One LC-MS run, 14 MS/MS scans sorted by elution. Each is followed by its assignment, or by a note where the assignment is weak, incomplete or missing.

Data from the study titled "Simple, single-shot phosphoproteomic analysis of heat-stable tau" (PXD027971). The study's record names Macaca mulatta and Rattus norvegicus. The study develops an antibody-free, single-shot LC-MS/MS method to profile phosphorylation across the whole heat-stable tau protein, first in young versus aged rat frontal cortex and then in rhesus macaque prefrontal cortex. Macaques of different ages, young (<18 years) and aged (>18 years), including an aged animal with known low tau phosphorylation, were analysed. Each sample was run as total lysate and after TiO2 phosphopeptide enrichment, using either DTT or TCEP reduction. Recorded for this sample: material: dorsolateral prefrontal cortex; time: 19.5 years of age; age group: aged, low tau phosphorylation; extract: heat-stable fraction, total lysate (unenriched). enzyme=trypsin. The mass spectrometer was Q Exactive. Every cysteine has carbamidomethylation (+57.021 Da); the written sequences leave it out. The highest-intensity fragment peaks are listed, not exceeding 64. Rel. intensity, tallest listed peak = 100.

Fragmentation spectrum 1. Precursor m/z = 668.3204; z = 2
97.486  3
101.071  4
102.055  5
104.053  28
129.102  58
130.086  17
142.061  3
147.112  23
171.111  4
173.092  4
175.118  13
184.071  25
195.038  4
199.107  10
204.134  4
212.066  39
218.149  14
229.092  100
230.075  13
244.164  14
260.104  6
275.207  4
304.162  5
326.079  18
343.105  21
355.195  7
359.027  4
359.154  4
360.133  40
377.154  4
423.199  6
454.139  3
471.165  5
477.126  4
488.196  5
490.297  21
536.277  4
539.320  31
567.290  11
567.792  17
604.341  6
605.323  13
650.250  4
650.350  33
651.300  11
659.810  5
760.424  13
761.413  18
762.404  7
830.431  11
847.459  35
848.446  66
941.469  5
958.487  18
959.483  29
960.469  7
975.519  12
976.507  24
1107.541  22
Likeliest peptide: NNMQSGVN[+0.9840]NTKK
Certainty: 0.95
Calculated monoisotopic mass: 1334.6249 Da | Precursor mass error: +1.0 ppm
Annotation: 147.11 (y1) | 275.21 (y2) | 490.30 (y4) | 605.32 (y5) | 761.41 (y7) | 848.45 (y8) | 976.51 (y9) | 1107.54 (y10) | 229.09 (b2) | 360.13 (b3) | 488.20 (b4) | 129.10 (y1-H2O) | 130.09 (y1-NH3) | 830.43 (y8-H2O) | 958.49 (y9-H2O) | 959.48 (y9-NH3) | 212.07 (b2-NH3) | 343.11 (b3-NH3) | 471.17 (b4-NH3) | 659.81 (precursor-NH3++) | 230.08 (int N[+0.9840]N) | 260.10 (int MQ) | 359.15 (int SGVN[+0.9840]) | 101.07 (imm Q) | 104.05 (imm M)

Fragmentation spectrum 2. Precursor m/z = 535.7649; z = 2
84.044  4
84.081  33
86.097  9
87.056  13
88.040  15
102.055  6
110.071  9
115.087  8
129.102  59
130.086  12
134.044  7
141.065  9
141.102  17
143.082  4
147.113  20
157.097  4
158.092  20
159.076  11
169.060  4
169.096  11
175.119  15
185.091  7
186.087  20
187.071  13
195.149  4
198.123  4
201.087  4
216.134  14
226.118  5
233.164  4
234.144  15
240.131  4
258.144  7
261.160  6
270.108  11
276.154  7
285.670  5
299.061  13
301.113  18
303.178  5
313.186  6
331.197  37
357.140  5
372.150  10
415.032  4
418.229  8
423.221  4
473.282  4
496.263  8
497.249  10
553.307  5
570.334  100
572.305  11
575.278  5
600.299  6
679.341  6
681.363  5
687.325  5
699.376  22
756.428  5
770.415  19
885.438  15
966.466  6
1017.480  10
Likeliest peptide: NAN[+0.9840]AEPAVQR
Certainty: 0.98
Calculated monoisotopic mass: 1069.5152 Da | Precursor mass error: +0.0 ppm
Annotation: 175.12 (y1) | 303.18 (y2) | 473.28 (y4) | 570.33 (y5) | 285.67 (y5++) | 699.38 (y6) | 770.42 (y7) | 885.44 (y8) | 186.09 (b2) | 301.11 (b3) | 372.15 (b4) | 553.31 (y5-NH3) | 681.36 (y6-H2O) | 169.06 (b2-NH3) | 87.06 (a1) | 158.09 (a2) | 84.04 (imm E-H2O) | 102.06 (imm E)

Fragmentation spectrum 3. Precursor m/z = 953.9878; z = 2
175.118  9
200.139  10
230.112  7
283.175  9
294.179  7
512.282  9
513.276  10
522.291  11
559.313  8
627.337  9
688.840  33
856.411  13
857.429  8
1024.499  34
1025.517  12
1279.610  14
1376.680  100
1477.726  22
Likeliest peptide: AKTQTPPASPAPQPTEER as its M+1 isotope
Certainty: 0.90
Calculated monoisotopic mass: 1904.9592 Da
Annotation: 175.12 (y1) | 856.41 (y7) | 1024.50 (y9) | 1279.61 (y12) | 1376.68 (y13) | 688.84 (y13++) | 1477.73 (y14) | 200.14 (b2) | 627.34 (b6) | 283.18 (b3-H2O) | 512.28 (b5-H2O) | 857.43 (b17-H2O++) | 230.11 (int TQ)

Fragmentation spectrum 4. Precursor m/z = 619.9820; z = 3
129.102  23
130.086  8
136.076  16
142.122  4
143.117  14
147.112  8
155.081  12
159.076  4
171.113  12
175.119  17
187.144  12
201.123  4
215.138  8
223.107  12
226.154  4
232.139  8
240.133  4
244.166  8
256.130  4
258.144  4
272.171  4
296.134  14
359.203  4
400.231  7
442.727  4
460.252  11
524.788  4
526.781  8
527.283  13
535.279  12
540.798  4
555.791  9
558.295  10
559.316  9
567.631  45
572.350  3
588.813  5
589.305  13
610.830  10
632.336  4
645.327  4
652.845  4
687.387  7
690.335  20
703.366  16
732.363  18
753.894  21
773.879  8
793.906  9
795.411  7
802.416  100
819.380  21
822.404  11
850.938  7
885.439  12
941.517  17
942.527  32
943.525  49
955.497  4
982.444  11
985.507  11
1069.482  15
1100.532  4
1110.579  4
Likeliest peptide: LTPGSSSKN[+0.9840]GPVSSGTGAPR
Certainty: 0.90
Calculated monoisotopic mass: 1856.9228 Da | Precursor mass error: +0.7 ppm
Annotation: 175.12 (y1) | 272.17 (y2) | 400.23 (y4) | 558.30 (y6) | 645.33 (y7) | 732.36 (y8) | 985.51 (y11) | 1100.53 (y12) | 773.88 (y17++) | 822.40 (y18++) | 215.14 (b2) | 187.14 (a2)

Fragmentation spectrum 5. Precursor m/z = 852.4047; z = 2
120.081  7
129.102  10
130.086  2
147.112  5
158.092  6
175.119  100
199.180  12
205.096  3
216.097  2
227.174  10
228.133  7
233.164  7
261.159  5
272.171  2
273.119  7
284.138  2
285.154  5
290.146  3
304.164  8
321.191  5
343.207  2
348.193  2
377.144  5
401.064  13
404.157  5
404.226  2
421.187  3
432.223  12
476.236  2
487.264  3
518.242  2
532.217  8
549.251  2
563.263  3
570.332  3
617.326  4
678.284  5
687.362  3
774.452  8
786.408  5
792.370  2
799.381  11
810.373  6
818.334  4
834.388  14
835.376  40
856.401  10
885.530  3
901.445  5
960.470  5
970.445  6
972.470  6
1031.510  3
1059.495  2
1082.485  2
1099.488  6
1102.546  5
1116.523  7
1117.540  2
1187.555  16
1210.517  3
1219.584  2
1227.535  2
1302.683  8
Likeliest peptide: LFSQQENGPPEEAEK as its M+1 isotope
Certainty: 0.90
Calculated monoisotopic mass: 1701.7846 Da
Annotation: 147.11 (y1) | 476.24 (y4) | 799.38 (y7) | 856.40 (y8) | 970.45 (y9) | 1099.49 (y10) | 1227.54 (y11) | 261.16 (b2) | 348.19 (b3) | 129.10 (y1-H2O) | 130.09 (y1-NH3) | 233.16 (a2) | 120.08 (imm F)

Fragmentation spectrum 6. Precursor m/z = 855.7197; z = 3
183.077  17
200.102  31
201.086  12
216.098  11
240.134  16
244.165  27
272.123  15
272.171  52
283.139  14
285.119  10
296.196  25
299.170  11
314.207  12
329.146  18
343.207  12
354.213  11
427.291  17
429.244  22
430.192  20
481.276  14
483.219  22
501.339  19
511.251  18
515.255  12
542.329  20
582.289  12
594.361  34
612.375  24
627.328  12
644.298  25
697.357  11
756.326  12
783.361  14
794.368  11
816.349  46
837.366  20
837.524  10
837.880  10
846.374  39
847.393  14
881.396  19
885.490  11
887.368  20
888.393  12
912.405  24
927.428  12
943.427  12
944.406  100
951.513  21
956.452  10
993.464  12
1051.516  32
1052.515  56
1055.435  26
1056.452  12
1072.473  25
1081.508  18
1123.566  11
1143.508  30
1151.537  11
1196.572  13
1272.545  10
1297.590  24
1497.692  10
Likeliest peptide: AQETPGQAEPAAAAEAQGAGN[+0.9840]ENEPR
Certainty: 0.98
Calculated monoisotopic mass: 2564.1375 Da | Precursor mass error: -0.1 ppm
Annotation: 272.17 (y2) | 515.26 (y4) | 644.30 (y5) | 816.35 (y7) | 944.41 (y9) | 1072.47 (y10) | 1143.51 (y11) | 1272.55 (y12) | 927.43 (y19++) | 200.10 (b2) | 329.15 (b3) | 430.19 (b4) | 783.36 (b8) | 912.41 (b9) | 1151.54 (b12) | 1055.44 (y10-NH3) | 183.08 (b2-NH3) | 240.13 (int PAA) | 272.12 (int AAE) | 283.14 (int PGQ) | 483.22 (int PGQAE) | 511.25 (int PAAAAE)

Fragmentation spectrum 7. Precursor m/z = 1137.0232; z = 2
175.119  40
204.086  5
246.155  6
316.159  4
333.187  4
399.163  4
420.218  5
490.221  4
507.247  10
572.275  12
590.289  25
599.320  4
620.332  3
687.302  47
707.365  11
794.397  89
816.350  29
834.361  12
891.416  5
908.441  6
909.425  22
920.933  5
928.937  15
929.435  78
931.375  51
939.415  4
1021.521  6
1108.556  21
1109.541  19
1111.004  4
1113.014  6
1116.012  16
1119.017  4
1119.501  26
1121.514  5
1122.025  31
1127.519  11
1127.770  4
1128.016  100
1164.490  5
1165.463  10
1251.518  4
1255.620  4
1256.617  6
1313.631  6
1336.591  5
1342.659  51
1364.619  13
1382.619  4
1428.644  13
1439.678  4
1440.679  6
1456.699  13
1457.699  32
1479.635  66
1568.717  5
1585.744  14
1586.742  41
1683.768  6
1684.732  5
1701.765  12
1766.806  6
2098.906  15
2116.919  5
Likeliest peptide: GVSGDRDEN[+0.9840]SFSLNSSLSSSAR
Certainty: 0.50
Competing matches: GVSGDRDENSFSLNSSLSSSAR as its M+1 isotope (0.50)
A deamidated peptide is hard to tell from a heavier isotope of the unmodified one.
Annotation for the first candidate: 175.12 (y1) | 246.16 (y2) | 333.19 (y3) | 420.22 (y4) | 507.25 (y5) | 620.33 (y6) | 707.37 (y7) | 794.40 (y8) | 908.44 (y9) | 1021.52 (y10) | 1108.56 (y11) | 1255.62 (y12) | 1342.66 (y13) | 1457.70 (y14) | 1586.74 (y15) | 1701.77 (y16) | 929.44 (y17++) | 2116.92 (y20) | 572.28 (b6) | 687.30 (b7) | 816.35 (b8) | 931.38 (b9) | 1165.46 (b11) | 1479.64 (b14) | 1766.81 (b17) | 2098.91 (b21) | 316.16 (y3-NH3) | 490.22 (y5-NH3) | 891.42 (y9-NH3) | 1439.68 (y14-H2O) | 1440.68 (y14-NH3) | 1568.72 (y15-H2O) | 1683.77 (y16-H2O) | 1684.73 (y16-NH3) | 920.93 (y17-NH3++) | 1128.02 (precursor-H2O++) | 1256.62 (y12 isotope)

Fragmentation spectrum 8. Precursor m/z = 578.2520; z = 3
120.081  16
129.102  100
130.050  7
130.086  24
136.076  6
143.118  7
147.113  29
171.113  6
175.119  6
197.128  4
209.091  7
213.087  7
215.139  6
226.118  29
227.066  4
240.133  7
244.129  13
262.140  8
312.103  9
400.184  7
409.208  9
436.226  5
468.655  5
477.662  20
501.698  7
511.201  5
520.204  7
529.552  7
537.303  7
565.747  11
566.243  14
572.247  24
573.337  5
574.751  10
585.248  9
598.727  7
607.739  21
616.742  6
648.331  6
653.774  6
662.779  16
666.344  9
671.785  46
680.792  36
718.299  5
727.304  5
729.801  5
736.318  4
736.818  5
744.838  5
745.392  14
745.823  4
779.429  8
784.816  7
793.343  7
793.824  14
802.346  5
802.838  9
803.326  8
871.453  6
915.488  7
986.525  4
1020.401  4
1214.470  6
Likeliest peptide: S[+79.9663]DKPDMAEIEKFDK
Certainty: 0.85
Calculated monoisotopic mass: 1731.7427 Da | Precursor mass error: -4.9 ppm
Annotation: 147.11 (y1) | 262.14 (y2) | 409.21 (y3) | 537.30 (y4) | 666.34 (y5) | 779.43 (y6) | 312.10 (b5++) | 477.66 (b8++) | 598.73 (b10++) | 662.78 (b11++) | 736.32 (b12++) | 793.82 (b13++) | 129.10 (y1-H2O) | 130.09 (y1-NH3) | 244.13 (y2-H2O) | 648.33 (y5-H2O) | 727.30 (b7-H3PO4) | 653.77 (b11-H2O++) | 744.84 (b13-H3PO4++) | 784.82 (b13-H2O++) | 572.25 (precursor-H2O+++) | 120.08 (imm F) | 736.82 (b12++ isotope)

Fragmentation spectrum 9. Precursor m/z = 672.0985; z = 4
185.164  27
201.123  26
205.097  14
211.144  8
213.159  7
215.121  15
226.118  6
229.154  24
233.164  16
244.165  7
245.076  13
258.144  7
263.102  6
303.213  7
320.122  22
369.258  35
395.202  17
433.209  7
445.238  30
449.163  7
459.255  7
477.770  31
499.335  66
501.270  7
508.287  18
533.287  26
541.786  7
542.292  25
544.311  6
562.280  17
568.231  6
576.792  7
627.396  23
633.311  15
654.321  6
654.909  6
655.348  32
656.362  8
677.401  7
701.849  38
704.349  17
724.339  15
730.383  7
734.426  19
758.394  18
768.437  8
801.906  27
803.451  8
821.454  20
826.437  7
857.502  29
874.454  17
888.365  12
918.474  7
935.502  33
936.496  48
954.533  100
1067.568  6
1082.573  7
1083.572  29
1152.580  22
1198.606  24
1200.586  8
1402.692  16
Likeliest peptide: VLRPPGGGSNFSLGFDEPTEQPVRK as its M+1 isotope
Certainty: 0.90
Calculated monoisotopic mass: 2683.3718 Da
Annotation: 303.21 (y2) | 499.34 (y4) | 627.40 (y5) | 954.53 (y8) | 477.77 (y8++) | 1083.57 (y9) | 542.29 (y9++) | 1198.61 (y10) | 1402.69 (y12) | 701.85 (y12++) | 758.39 (y13++) | 801.91 (y14++) | 213.16 (b2) | 369.26 (b3) | 677.40 (b7) | 734.43 (b8) | 821.45 (b9) | 935.50 (b10) | 1082.57 (b11) | 541.79 (b11++) | 803.45 (b9-H2O) | 918.47 (b10-NH3) | 459.26 (b10-H2O++) | 1152.58 (b12-NH3) | 576.79 (b12-NH3++) | 185.16 (a2) | 201.12 (int SL) | 205.10 (int GF) | 226.12 (int QP) | 245.08 (int DE) | 258.14 (int SLG) | 263.10 (int FD) | 320.12 (int GFD) | 433.21 (int LGFD) | 449.16 (int GFDE)

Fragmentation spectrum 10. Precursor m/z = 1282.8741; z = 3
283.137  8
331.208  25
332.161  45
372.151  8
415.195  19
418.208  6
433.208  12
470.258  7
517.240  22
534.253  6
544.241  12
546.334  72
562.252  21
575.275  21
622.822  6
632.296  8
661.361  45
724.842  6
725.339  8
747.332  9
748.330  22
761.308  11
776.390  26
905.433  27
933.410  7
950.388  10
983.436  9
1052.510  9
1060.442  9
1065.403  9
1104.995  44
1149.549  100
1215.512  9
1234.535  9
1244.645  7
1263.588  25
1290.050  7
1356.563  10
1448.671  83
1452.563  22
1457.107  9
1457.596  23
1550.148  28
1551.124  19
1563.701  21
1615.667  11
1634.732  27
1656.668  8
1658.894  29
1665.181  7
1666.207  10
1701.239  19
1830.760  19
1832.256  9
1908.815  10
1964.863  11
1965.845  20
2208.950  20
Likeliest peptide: GQPYATEWSDDESGNPFGGSEAN[+0.9840]GGANPFEDDSKGVR as its M+1 isotope
Certainty: 0.90
Calculated monoisotopic mass: 3844.5997 Da
Annotation: 331.21 (y3) | 546.33 (y5) | 661.36 (y6) | 776.39 (y7) | 905.43 (y8) | 1052.51 (y9) | 1149.55 (y10) | 575.28 (y10++) | 1263.59 (y11) | 632.30 (y11++) | 1448.67 (y14) | 724.84 (y14++) | 1563.70 (y15) | 1634.73 (y16) | 1964.86 (y20) | 2208.95 (y22) | 1105.00 (y22++) | 1457.11 (y29++) | 1550.15 (y30++) | 1665.18 (y32++) | 1830.76 (y35++) | 283.14 (b3) | 517.24 (b5) | 747.33 (b7) | 933.41 (b8) | 1290.05 (y26-NH3++) | 1656.67 (y32-NH3++) | 332.16 (int PYA) | 433.21 (int PYAT) | 562.25 (int PYATE) | 748.33 (int PYATEW) | 725.34 (y14++ isotope)

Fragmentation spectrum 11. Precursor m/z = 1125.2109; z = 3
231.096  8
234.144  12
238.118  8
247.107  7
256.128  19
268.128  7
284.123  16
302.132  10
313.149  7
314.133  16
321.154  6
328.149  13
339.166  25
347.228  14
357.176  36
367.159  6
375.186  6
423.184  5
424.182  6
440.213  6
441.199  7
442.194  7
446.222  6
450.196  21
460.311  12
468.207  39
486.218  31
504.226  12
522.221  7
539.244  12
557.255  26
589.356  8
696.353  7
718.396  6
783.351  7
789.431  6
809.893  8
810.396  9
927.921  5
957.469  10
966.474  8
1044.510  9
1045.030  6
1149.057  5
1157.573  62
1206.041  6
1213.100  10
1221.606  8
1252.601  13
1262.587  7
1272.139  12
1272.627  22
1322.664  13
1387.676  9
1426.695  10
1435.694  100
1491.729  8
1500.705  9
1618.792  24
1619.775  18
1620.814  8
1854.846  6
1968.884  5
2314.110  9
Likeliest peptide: ATTTEPETTQPEGVVVN[+0.9840]GREEEQTAEEILSK
Certainty: 0.95
Calculated monoisotopic mass: 3372.6056 Da | Precursor mass error: +1.6 ppm
Annotation: 234.14 (y2) | 347.23 (y3) | 460.31 (y4) | 589.36 (y5) | 718.40 (y6) | 789.43 (y7) | 1618.79 (y14) | 809.89 (y14++) | 966.47 (y17++) | 1044.51 (y19++) | 2314.11 (y21) | 1157.57 (y21++) | 1221.61 (y22++) | 1272.14 (y23++) | 1322.66 (y24++) | 1435.69 (y26++) | 375.19 (b4) | 504.23 (b5) | 1387.68 (y12-H2O) | 957.47 (y17-H2O++) | 1149.06 (y21-NH3++) | 1213.10 (y22-NH3++) | 1426.70 (y26-H2O++) | 1491.73 (y27-NH3++) | 256.13 (b3-H2O) | 357.18 (b4-H2O) | 486.22 (b5-H2O) | 231.10 (int TE) | 284.12 (int PEG) | 302.13 (int TAE) | 328.15 (int TEP) | 557.26 (int PETTQ) | 810.40 (y14++ isotope)

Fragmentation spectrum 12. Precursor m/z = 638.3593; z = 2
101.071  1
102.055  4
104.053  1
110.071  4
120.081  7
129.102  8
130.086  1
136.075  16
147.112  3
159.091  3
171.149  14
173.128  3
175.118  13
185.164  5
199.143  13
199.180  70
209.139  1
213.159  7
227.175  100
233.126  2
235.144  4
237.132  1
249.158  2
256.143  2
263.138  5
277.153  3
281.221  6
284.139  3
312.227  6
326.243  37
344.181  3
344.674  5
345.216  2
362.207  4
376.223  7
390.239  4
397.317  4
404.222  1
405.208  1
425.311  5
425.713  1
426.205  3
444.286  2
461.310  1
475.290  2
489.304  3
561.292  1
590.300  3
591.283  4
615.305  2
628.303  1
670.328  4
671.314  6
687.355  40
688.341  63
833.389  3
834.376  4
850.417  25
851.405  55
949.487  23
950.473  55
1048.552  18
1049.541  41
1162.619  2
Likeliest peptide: LLVVYPWTQ[+0.9840]R
Certainty: 0.95
Calculated monoisotopic mass: 1274.7023 Da | Precursor mass error: +1.4 ppm
Annotation: 175.12 (y1) | 405.21 (y3) | 591.28 (y4) | 688.34 (y5) | 344.67 (y5++) | 851.41 (y6) | 426.21 (y6++) | 950.47 (y7) | 1049.54 (y8) | 1162.62 (y9) | 227.18 (b2) | 326.24 (b3) | 425.31 (b4) | 670.33 (y5-H2O) | 671.31 (y5-NH3) | 833.39 (y6-H2O) | 834.38 (y6-NH3) | 199.18 (a2) | 397.32 (a4) | 171.15 (int VV-CO) | 185.16 (int LV-CO) | 199.14 (int VV) | 213.16 (int LV) | 235.14 (int VY-CO) | 256.14 (int PW-CO) | 263.14 (int VY) | 284.14 (int PW) | 312.23 (int LVV) | 362.21 (int VVY) | 475.29 (int LVVY) | 136.08 (imm Y) | 159.09 (imm W)

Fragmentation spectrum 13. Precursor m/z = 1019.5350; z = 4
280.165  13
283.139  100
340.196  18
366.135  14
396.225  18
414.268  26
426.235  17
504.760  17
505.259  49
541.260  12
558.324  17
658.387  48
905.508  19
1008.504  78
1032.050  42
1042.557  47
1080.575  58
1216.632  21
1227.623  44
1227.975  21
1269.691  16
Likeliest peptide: NAPLPSLQNGPNTPNKPSSPPPPQQFVVQHSLFGSPVAK as its M+1 isotope
Certainty: 0.35
Competing matches: NAPLPSLQN[+0.9840]GPNTPNKPSSPPPPQQFVVQHSLFGSPVAK (0.15)
A deamidated peptide is hard to tell from a heavier isotope of the unmodified one.
Annotation for the first candidate: 414.27 (y4) | 558.32 (y6) | 905.51 (y9) | 1042.56 (y10) | 1269.69 (y12) | 1032.05 (y19++) | 1080.58 (y20++) | 283.14 (b3) | 396.23 (b4) | 340.20 (int PNK) | 426.24 (int PSLQ)

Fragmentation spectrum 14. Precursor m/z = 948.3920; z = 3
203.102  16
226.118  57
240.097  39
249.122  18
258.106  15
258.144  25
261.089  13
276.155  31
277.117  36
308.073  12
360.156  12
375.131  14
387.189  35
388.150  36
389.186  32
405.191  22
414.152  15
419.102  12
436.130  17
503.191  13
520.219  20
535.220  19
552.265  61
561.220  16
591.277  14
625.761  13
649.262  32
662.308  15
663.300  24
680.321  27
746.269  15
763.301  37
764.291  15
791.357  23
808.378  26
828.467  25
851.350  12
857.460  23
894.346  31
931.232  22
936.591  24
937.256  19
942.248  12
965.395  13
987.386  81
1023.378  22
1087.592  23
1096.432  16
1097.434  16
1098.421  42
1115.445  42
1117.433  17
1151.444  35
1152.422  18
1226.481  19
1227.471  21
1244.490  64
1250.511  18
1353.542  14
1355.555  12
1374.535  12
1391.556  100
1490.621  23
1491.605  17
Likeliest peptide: TTPQYMENM[+15.9949]EQVFEQ[+0.9840]CQQFEEK as its M+2 isotope
Certainty: 0.85
Calculated monoisotopic mass: 2840.1615 Da
Annotation: 276.16 (y2) | 405.19 (y3) | 552.27 (y4) | 680.32 (y5) | 808.38 (y6) | 1097.43 (y8) | 1226.48 (y9) | 203.10 (b2) | 591.28 (b5) | 851.35 (b7) | 965.40 (b8) | 258.14 (y2-H2O) | 387.19 (y3-H2O) | 662.31 (y5-H2O) | 663.30 (y5-NH3) | 791.36 (y6-NH3) | 1355.56 (y10-H2O) | 987.39 (y15-NH3++) | 1117.43 (y17-NH3++) | 375.13 (int MEN) | 520.22 (int PQYM) | 649.26 (int PQYME) | 763.30 (int PQYMEN)